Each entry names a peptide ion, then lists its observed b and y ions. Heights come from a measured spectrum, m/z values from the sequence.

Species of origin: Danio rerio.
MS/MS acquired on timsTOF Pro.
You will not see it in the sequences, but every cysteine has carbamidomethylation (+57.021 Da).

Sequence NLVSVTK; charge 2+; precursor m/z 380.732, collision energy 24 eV
228.134 8 b2
248.160 13 y2
327.203 19 b3
347.229 22 y3
414.235 9 b4
434.261 100 y4
533.329 47 y5
646.413 15 y6

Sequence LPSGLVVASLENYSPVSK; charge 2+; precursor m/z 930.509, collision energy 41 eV
298.176 28 b3
355.198 33 b4
430.266 100 y4
468.282 67 b5
517.298 62 y5
567.350 22 b6
666.419 83 b7
737.456 24 b8
794.404 69 y7
824.488 23 b9
923.447 38 y8
1036.531 10 y9
1066.614 43 b11
1123.563 11 y10
1194.600 10 y11
1293.668 41 y12
1392.737 12 y13

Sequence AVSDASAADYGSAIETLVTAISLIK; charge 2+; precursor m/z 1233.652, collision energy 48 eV
373.172 38 b4
444.209 79 b5
460.313 33 y4
531.241 77 b6
573.397 17 y5
602.278 14 b7
644.434 27 y6
673.315 14 b8
745.482 52 y7
788.342 100 b9
844.550 17 y8
957.634 67 y9
1008.427 61 b11
1187.725 14 y11
1300.809 71 y12